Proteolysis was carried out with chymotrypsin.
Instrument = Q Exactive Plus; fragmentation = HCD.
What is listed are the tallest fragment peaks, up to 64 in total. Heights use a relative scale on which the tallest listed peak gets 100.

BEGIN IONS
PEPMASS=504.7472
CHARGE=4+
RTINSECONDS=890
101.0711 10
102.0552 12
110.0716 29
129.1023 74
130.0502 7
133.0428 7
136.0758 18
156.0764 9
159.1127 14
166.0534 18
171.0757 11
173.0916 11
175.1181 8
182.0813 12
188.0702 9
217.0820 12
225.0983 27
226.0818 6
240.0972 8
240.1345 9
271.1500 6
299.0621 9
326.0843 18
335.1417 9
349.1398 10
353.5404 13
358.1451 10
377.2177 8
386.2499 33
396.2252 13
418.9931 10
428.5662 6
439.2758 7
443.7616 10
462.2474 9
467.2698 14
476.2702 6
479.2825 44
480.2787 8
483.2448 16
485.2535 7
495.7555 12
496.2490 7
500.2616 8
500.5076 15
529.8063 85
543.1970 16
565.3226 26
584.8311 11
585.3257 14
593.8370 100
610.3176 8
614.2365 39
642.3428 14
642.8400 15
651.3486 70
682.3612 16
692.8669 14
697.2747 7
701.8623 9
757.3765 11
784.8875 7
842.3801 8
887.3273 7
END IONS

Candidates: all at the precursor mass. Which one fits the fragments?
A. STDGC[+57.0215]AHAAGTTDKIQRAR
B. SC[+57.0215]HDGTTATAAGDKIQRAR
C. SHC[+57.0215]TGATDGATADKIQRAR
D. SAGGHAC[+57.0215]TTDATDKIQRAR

It's C: SHC[+57.0215]TGATDGATADKIQRAR. Count of matched b and y ions: 3 for A, 5 for B, 17 for C and 5 for D.

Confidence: 0.99
Explained peaks: 175.1181 y1+ | 386.2499 y6++ | 443.7616 y7++ | 479.2825 y8++ | 529.8063 y9++ | 353.5404 y9+++ | 565.3226 y10++ | 377.2177 y10+++ | 593.8370 y11++ | 396.2252 y11+++ | 651.3486 y12++ | 701.8623 y13++ | 225.0983 b2+ | 543.1970 b5+ | 614.2365 b6+ | 358.1451 b7++ | 887.3273 b9+ | 584.8311 y11-H2O++ | 585.3257 y11-NH3++ | 642.3428 y12-H2O++ | 642.8400 y12-NH3++ | 692.8669 y13-H2O++ | 697.2747 b7-H2O+ | 349.1398 b7-H2O++ | 173.0916 internal AT | 217.0820 internal TD | 101.0711 imm(Q) | 110.0716 imm(H) | 133.0428 imm(C(cam))